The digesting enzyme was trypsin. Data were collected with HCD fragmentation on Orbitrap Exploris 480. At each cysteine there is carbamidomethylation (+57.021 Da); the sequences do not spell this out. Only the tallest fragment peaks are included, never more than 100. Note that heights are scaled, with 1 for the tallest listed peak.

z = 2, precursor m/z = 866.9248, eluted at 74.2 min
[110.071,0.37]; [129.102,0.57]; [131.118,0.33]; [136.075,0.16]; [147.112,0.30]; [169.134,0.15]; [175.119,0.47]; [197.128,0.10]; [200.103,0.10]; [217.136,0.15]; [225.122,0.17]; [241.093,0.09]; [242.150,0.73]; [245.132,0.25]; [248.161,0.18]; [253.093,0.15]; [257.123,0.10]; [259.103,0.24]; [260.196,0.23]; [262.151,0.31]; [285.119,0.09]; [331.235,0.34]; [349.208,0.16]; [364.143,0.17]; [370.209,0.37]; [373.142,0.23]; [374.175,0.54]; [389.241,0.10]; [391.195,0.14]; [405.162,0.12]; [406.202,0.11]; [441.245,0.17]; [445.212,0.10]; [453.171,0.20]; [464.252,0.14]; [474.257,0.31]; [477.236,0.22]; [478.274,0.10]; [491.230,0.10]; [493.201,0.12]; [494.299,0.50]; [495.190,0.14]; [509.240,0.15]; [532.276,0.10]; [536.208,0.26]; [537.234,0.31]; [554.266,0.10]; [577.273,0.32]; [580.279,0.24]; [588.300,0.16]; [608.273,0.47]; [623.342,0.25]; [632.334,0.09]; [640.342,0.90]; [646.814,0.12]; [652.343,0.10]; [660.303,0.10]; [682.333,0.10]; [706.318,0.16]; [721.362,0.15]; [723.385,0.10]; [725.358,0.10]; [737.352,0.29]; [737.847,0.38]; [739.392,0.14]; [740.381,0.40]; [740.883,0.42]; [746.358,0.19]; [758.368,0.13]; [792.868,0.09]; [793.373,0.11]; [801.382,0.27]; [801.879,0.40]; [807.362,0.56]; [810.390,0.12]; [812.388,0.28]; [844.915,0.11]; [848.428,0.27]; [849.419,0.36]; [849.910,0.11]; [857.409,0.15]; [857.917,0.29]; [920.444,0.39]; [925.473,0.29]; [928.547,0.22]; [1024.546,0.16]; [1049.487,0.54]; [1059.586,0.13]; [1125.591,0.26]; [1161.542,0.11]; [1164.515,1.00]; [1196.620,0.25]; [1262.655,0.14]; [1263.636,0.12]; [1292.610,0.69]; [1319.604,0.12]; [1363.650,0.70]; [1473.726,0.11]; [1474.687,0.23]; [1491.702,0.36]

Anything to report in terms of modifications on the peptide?
Negative.

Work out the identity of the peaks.
| m/z | ion |
|---|---|
| 175.12 | y1 +R |
| 262.15 | y2 +S |
| 391.20 | y3 +E |
| 577.27 | y4 +W |
| 706.32 | y5 +E |
| 807.36 | y6 +T |
| 920.44 | y7 +I |
| 1049.49 | y8 +E |
| 1164.52 | y9 +D |
| 1292.61 | y10 +K |
| 646.81 | y10(2+) |
| 1363.65 | y11 +A |
| 682.33 | y11(2+) |
| 1491.70 | y12 +Q |
| 746.36 | y12(2+) |
| 810.39 | y13(2+) +Q |
| 242.15 | b2 +LQ |
| 370.21 | b3 +Q |
| 441.25 | b4 +A |
| 1474.69 | y12-NH3 |
| 737.35 | y12-H2O(2+) |
| 737.85 | y12-NH3(2+) |
| 801.38 | y13-H2O(2+) |
| 801.88 | y13-NH3(2+) |
| 225.12 | b2-NH3 |
| 857.92 | precursor-H2O(2+) |

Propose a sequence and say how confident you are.
LQQAKDEITEWESR
Certainty: firm

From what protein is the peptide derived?
Sorting nexin-1 (Snx1, Q9WV80), residues 446 to 459.

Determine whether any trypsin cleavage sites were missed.
missed=1; after K5.

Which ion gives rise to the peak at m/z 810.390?
That peak, m/z 810.390, is y13(2+): the last 13 residues (QQAKDEITEWESR), charge 2+.